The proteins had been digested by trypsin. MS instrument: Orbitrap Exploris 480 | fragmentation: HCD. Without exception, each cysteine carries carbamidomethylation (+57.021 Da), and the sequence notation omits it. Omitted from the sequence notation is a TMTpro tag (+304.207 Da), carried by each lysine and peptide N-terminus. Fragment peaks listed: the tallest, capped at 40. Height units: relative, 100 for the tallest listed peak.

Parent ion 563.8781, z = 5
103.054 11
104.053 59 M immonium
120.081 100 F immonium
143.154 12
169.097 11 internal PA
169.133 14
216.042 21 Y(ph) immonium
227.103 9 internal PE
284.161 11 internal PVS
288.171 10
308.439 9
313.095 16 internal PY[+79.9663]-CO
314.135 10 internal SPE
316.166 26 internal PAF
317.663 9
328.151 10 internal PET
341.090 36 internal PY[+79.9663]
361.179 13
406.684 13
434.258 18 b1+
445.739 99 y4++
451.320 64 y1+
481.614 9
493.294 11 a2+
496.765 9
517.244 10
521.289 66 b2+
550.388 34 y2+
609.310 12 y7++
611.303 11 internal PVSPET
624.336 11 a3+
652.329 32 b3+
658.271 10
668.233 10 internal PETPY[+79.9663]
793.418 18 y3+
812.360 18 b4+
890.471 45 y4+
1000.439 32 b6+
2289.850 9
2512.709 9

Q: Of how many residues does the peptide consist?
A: Length: 19 residues.

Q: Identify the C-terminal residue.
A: Lysine, written K.

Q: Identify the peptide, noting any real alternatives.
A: ESMCSTPAFPVSPETPY[+79.9663]VK
Estimated confidence: almost certain

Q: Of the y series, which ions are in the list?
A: y1, y2, y3, y4 and y7.

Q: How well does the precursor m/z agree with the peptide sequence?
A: The error is +1.2 ppm relative to the theoretical m/z of 563.8774.